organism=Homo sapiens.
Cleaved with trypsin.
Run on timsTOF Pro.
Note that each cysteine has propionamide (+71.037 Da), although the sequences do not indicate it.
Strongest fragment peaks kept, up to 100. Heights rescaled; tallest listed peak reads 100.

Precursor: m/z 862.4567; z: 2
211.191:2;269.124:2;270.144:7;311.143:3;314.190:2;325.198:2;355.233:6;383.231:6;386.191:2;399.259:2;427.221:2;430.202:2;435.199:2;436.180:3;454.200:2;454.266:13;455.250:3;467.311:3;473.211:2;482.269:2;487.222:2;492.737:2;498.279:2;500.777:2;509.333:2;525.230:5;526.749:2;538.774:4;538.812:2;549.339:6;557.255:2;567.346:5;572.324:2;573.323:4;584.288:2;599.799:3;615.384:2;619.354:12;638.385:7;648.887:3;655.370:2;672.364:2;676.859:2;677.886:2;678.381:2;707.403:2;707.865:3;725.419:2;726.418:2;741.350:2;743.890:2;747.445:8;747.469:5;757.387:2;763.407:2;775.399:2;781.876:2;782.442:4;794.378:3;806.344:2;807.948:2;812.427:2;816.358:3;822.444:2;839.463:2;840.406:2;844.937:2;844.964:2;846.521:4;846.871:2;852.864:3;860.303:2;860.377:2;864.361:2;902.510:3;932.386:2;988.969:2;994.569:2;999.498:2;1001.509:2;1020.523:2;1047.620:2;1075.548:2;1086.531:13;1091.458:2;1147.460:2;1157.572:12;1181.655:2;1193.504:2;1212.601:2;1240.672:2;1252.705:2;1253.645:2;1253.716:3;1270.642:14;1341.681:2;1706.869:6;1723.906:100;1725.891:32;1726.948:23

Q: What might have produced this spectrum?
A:
1. TPALALASGPCVYVYK, 0.99

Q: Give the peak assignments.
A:
m/z 270.144: b3
m/z 355.233: a4
m/z 383.231: b4
m/z 454.266: b5
m/z 549.339: b6-H2O
m/z 567.346: b6
m/z 638.385: b7
m/z 707.403: b8-H2O
m/z 725.419: b8
m/z 763.407: y14²⁺
m/z 782.442: b9
m/z 999.498: y8
m/z 1086.531: y9
m/z 1157.572: y10
m/z 1270.642: y11
m/z 1341.681: y12
m/z 1723.906: prec

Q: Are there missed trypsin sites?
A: None present.

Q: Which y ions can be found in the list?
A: y8, y9, y10, y11, y12 and y14.

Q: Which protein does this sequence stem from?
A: BBSome complex member BBS1 (BBS1, Q8NFJ9), residues 101 to 116.

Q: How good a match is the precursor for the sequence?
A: Using the theoretical m/z of 862.4580, one obtains an error of -1.5 ppm.